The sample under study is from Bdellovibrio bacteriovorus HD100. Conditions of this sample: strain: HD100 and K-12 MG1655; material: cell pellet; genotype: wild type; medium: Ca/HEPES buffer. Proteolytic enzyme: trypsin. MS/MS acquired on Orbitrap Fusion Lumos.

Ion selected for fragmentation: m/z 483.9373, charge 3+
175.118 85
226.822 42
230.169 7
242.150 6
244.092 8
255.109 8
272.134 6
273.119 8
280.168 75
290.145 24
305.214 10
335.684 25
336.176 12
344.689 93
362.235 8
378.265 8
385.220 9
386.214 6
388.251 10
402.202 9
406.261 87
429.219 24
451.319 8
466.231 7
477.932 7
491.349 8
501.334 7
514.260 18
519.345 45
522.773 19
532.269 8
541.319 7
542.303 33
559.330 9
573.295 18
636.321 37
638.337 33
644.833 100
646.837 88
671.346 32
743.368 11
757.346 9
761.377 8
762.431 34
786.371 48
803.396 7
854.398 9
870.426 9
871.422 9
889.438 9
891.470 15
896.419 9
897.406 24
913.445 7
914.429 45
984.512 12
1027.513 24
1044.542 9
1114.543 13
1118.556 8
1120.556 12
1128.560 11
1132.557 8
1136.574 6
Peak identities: y_5++ = 344.689, b_1 = 406.261, y_1 = 175.118, y_4++ = 280.168, y_6-NH3 = 786.371, y_7-NH3 = 914.429, b_2 = 519.345, b_4 = 762.431, y_4-NH3 = 542.303, y_5-NH3 = 671.346, y_5-H2O++ = 335.684, y_3-NH3 = 429.219, y_2 = 290.145, y_8-NH3 = 1027.513, y_8++ = 522.773, y_8-NH3++ = 514.260, b_5 = 891.470, y_5-NH3++ = 336.176, whole tag = 305.214, y_8 = 1044.542, y_4 = 559.330, LRD internal = 385.220, y_6++ = 402.202, y_2-NH3 = 273.119, QD internal = 244.092, a_2 = 491.349, a_1 = 378.265, precursor-H2O+++ = 477.932, y_7++ = 466.231, b_2-H2O = 501.334, y_6 = 803.396, y_4-H2O = 541.319, y_7-H2O = 913.445, IQ internal = 242.150, y_2-H2O = 272.134
Peptide call: [TMTpro]-TIQDELRDR
Conf.: very strong, 99%
Also possible: none found
Modified residues: a TMTpro tag on the N-terminus
Elemental formula: C54[13C]7H105N17[15N]2O21
Monoisotopic mass: 1448.7908 Da
Precursor mass error: -0.5 ppm
Cleavages seen: 7 of 8
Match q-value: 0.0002
Protein's organism: Bdellovibrio bacteriovorus
Measured neutral mass: 1448.790 Da